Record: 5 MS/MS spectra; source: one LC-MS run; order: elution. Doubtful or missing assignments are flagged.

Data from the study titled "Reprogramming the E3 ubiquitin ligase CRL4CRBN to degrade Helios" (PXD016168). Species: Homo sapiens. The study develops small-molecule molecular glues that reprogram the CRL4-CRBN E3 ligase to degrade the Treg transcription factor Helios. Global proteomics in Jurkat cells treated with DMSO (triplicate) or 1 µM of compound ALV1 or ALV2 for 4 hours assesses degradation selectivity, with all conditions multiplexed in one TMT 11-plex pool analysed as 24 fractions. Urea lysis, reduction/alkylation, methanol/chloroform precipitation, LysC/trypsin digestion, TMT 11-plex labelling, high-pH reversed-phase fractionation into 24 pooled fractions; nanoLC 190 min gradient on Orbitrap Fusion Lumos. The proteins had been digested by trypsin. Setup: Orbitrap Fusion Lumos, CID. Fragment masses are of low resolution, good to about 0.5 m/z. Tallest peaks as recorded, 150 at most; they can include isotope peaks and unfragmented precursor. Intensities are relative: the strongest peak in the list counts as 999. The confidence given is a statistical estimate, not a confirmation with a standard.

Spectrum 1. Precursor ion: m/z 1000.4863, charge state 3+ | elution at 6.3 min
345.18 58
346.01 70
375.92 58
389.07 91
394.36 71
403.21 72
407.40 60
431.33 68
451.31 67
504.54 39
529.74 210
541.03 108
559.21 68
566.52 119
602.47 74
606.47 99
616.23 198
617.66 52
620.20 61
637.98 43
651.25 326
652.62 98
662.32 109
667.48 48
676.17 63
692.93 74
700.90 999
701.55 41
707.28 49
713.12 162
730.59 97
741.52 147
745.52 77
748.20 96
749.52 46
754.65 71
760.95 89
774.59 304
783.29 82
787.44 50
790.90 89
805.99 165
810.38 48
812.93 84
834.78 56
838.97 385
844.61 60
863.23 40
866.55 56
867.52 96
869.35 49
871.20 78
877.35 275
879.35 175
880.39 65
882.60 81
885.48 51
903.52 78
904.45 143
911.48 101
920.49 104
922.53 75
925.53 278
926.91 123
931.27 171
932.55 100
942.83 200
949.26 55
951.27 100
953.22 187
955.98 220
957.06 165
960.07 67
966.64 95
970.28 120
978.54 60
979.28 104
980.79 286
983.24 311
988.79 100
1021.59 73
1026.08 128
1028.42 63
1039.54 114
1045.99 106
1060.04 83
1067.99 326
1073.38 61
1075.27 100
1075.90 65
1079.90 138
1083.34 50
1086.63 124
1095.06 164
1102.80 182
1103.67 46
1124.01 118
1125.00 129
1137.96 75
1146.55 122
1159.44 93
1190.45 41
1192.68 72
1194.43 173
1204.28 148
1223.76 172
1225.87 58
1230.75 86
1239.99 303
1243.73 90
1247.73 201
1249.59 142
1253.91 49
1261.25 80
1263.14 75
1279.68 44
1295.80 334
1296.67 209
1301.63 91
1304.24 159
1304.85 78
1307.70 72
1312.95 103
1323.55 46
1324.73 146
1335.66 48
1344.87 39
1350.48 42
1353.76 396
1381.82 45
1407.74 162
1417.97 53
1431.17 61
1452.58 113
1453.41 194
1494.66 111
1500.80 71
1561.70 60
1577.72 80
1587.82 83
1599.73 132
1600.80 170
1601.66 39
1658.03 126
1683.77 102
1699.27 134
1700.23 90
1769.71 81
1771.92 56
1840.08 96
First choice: (+229.16)-DK(+229.16)PSGDTAAVFEEGGDVDDLLDM(+31.99)I
Confidence: 0.85
Fragment annotation: 866.55 is y7, 1194.43 is y11, 1323.55 is y12, 1452.58 is y13, 1599.73 is y14, 1769.71 is y16, 345.18 is b1, 529.74 is b6++, 1159.44 is b7, 1230.75 is b8, 1301.63 is b9, 651.25 is b9++, 700.90 is b10++, 774.59 is b11++, 838.97 is b12++, 903.52 is b13++, 1067.99 is b17++, 1125.00 is b18++, 1295.80 is b21++, 925.53 is b5-H2O

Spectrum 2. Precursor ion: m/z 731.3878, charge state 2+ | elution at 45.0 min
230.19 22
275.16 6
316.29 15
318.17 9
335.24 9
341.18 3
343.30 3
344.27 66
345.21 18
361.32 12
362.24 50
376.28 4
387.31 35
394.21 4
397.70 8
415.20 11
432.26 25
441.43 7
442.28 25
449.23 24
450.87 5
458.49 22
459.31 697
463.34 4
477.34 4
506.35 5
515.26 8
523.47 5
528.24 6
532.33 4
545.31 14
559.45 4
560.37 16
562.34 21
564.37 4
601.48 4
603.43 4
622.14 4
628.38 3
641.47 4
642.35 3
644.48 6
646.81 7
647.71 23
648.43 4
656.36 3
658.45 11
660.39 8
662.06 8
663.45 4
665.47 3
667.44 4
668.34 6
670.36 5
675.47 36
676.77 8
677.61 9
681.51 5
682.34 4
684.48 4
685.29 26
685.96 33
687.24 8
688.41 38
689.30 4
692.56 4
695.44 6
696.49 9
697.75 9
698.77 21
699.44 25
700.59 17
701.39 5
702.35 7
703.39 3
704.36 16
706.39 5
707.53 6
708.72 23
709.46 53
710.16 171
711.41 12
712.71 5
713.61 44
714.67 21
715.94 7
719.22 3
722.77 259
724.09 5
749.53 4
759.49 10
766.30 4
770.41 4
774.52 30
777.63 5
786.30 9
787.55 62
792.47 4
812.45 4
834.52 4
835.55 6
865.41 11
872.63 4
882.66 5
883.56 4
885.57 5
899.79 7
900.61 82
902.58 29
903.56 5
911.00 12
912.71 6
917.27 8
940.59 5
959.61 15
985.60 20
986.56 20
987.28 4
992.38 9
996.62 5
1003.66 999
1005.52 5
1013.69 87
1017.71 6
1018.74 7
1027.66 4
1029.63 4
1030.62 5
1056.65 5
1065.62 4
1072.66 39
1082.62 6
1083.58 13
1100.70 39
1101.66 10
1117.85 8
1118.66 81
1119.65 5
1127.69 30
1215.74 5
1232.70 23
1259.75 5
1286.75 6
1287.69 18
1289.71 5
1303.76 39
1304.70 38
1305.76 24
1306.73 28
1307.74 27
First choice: (+229.16)-NN(+0.98)TQVLINC(+57.02)R
Confidence: 0.99
Fragment annotation: 449.23 is y3, 562.34 is y4, 675.47 is y5, 774.52 is y6, 902.58 is y7, 1003.66 is y8, 1118.66 is y9, 344.27 is b1, 459.31 is b2, 688.41 is b4, 787.55 is b5, 900.61 is b6, 1013.69 is b7, 1127.69 is b8, 432.26 is y3-NH3, 986.56 is y8-NH3, 1100.70 is y9-H2O, 442.28 is b2-NH3, 722.77 is precursor-H2O++, 689.30 is b4 isotope, 903.56 is y7 isotope, 1119.65 is y9 isotope

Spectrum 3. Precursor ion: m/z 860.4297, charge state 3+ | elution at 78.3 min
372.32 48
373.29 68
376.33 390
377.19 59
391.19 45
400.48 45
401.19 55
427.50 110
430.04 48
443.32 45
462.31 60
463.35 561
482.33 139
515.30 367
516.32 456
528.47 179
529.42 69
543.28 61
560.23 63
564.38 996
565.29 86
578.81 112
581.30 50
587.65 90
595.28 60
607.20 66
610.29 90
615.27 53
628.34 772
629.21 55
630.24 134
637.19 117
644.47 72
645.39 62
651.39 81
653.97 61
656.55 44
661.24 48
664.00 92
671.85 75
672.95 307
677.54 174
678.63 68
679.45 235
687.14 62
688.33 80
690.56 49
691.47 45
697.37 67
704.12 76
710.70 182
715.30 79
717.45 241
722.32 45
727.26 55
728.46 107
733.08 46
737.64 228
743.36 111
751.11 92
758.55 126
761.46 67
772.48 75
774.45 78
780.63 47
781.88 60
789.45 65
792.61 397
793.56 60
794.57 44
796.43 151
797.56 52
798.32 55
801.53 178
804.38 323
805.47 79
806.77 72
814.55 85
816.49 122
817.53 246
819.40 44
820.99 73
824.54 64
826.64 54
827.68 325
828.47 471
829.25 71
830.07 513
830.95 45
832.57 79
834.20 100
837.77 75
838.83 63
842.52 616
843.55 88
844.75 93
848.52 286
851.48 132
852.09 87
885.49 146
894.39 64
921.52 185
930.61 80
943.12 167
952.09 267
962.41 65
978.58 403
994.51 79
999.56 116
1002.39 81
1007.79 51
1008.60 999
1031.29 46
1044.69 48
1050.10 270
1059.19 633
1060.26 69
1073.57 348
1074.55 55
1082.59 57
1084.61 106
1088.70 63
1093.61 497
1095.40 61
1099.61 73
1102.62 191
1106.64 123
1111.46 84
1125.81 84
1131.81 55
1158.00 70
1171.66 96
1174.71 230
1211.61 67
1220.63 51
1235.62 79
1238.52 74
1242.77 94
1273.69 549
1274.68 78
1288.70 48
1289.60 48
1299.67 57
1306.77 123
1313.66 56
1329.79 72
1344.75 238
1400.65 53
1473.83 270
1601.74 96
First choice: (+229.16)-NN(+0.98)EESPTATVAEQGEDITSK(+229.16)
Confidence: 0.55
Runners-up: (+229.16)-N(+0.98)NEESPTATVAEQGEDITSK(+229.16) [0.40]
Too few site-determining ions to place the modification firmly.
Fragment annotation for the leading candidate: 376.33 is y1, 463.35 is y2, 564.38 is y3, 677.54 is y4, 792.61 is y5, 921.52 is y6, 978.58 is y7, 1106.64 is y8, 1235.62 is y9, 1306.77 is y10, 653.97 is y10++, 789.45 is y13++, 717.45 is b4, 804.38 is b5, 1002.39 is b7, 1073.57 is b8, 1174.71 is b9, 1273.69 is b10, 1344.75 is b11, 672.95 is b11++, 1473.83 is b12, 737.64 is b12++, 1601.74 is b13, 801.53 is b13++, 830.07 is b14++, 952.09 is b16++, 1008.60 is b17++, 1059.19 is b18++, 1102.62 is b19++, 628.34 is b10-H2O++, 664.00 is b11-H2O++, 728.46 is b12-H2O++, 885.49 is b15-H2O++, 943.12 is b16-H2O++, 999.56 is b17-H2O++, 1050.10 is b18-H2O++, 1093.61 is b19-H2O++, 377.19 is y1 isotope, 565.29 is y3 isotope, 678.63 is y4 isotope, 793.56 is y5 isotope, 805.47 is b5 isotope, 1074.55 is b8 isotope, 1274.68 is b10 isotope

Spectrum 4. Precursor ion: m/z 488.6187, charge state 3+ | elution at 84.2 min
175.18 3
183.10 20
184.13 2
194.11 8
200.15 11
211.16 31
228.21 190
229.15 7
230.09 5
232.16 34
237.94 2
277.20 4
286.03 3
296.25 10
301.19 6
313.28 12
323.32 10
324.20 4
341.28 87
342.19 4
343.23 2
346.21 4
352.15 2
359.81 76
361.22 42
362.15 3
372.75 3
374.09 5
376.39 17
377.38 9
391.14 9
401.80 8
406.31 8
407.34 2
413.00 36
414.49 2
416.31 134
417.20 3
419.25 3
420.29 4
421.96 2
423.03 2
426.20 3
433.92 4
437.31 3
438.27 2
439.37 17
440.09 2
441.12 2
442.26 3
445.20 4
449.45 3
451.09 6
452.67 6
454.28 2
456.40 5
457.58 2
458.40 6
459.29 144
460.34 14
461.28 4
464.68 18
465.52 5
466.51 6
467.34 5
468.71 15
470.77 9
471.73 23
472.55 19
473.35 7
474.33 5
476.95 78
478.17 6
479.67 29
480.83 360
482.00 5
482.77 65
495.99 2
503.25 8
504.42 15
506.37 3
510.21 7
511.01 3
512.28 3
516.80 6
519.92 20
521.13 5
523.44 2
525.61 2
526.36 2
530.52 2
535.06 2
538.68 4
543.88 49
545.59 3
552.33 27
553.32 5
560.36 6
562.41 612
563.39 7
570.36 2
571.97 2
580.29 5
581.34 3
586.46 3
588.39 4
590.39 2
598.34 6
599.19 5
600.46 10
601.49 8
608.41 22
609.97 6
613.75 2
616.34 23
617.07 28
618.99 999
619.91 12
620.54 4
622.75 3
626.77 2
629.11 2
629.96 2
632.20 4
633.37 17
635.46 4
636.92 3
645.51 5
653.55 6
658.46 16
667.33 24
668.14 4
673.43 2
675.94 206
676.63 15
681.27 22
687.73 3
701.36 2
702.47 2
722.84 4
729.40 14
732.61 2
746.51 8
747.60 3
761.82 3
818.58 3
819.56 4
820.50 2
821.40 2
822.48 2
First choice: LNLYELK(+229.16)EGR
Confidence: 0.99
Fragment annotation: 232.16 is y2, 361.22 is y3, 359.81 is y4++, 416.31 is y5++, 480.83 is y6++, 562.41 is y7++, 618.99 is y8++, 413.00 is y8+++, 675.94 is y9++, 228.21 is b2, 341.28 is b3, 552.33 is b7++, 617.07 is b8++, 211.16 is b2-NH3, 616.34 is b5-NH3, 482.77 is precursor-H2O+++, 362.15 is y3 isotope

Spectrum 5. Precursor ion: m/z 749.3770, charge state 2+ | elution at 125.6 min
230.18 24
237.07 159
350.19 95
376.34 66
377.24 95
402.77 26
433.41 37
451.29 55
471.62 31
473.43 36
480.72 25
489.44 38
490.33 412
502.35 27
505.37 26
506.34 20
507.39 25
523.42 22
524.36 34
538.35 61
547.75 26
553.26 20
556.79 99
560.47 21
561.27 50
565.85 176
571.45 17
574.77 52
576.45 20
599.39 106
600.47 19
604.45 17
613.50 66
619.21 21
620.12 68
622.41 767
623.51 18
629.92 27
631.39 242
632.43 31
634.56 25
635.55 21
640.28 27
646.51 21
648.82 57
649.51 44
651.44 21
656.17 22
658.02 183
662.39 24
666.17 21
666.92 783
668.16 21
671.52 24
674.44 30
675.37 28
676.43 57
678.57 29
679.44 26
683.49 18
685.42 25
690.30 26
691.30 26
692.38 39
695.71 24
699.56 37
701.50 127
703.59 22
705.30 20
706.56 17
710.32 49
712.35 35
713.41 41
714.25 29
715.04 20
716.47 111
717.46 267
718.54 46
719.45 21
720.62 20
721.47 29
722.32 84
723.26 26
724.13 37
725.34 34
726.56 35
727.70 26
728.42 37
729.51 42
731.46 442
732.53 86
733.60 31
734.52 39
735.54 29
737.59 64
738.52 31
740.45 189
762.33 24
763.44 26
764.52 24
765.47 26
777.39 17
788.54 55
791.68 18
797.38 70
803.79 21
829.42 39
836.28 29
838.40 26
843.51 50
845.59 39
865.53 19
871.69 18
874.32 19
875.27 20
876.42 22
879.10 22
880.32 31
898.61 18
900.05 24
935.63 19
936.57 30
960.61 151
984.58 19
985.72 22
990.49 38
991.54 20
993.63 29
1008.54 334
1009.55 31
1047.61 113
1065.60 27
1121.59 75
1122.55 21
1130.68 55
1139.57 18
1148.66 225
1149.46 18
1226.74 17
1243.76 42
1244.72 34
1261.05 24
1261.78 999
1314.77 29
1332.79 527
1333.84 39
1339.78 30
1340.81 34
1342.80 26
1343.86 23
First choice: (+229.16)-FLPNSGDSTLAM(+15.99)
Confidence: 0.99
Fragment annotation: 237.07 is y2, 350.19 is y3, 451.29 is y4, 538.35 is y5, 710.32 is y7, 797.38 is y8, 1008.54 is y10, 1121.59 is y11, 377.24 is b1, 490.33 is b2, 701.50 is b4, 788.54 is b5, 845.59 is b6, 960.61 is b7, 1047.61 is b8, 1148.66 is b9, 1261.78 is b10, 1332.79 is b11, 692.38 is y7-H2O, 990.49 is y10-H2O, 683.49 is b4-H2O, 1130.68 is b9-H2O, 1243.76 is b10-H2O, 1314.77 is b11-H2O, 740.45 is precursor-H2O++, 1009.55 is y10 isotope, 1122.55 is y11 isotope, 1149.46 is b9 isotope, 1333.84 is b11 isotope